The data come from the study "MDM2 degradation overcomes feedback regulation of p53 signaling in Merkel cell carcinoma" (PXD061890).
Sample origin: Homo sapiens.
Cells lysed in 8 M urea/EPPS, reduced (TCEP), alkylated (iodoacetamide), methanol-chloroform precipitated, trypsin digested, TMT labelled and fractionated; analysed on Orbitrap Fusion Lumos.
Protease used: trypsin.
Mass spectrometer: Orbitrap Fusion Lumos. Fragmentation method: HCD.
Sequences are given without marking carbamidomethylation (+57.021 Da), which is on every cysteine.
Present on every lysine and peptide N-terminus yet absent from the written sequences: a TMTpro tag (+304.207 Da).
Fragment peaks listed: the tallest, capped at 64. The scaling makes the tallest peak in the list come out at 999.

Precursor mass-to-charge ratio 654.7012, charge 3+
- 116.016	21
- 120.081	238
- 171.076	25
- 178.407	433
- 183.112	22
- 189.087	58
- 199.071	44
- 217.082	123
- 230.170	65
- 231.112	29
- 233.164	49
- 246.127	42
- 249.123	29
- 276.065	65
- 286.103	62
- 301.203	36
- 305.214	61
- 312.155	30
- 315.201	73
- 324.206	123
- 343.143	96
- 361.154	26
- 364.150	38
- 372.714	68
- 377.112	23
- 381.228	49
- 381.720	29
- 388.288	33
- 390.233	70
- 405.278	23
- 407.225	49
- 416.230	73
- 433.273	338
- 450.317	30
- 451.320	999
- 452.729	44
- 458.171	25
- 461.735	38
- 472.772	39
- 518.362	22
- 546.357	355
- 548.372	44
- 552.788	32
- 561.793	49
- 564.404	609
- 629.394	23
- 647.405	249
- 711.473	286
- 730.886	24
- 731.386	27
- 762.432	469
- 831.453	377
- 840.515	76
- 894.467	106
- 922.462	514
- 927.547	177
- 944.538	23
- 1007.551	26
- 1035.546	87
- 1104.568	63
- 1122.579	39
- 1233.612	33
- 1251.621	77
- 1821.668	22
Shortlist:
* QLTDCISEFLK, confident, 99%
Chemical formula: C75[13C]14H146N16[15N]4O26S; Theoretical neutral mass: 1961.0789 Da; Mass error: +1.5 ppm; Bonds covered: 10 of 10; From protein: Ubiquitin carboxyl-terminal hydrolase 48 (USP48, Q86UV5); Protein's organism: Homo sapiens
Interpreted peaks: F immonium = 120.08 | int TD-CO = 189.09 | int TD-H2O = 199.07 | int TD = 217.08 | int DC = 276.07 | intact tag = 305.21 | int CIS-H2O = 343.14 | int CIS = 361.15 | int SEF = 364.15 | int TDC = 377.11 | a1 = 405.28 | b1 = 433.27 | y1 = 451.32 | a2 = 518.36 | b2 = 546.36 | y2 = 564.40 | b3-H2O = 629.39 | b3 = 647.41 | y3 = 711.47 | b4 = 762.43 | y4 = 840.52 | a5 = 894.47 | b5 = 922.46 | y5 = 927.55 | a6 = 1007.55 | b6 = 1035.55 | b7-H2O = 1104.57 | b7 = 1122.58 | b8-H2O = 1233.61 | b8 = 1251.62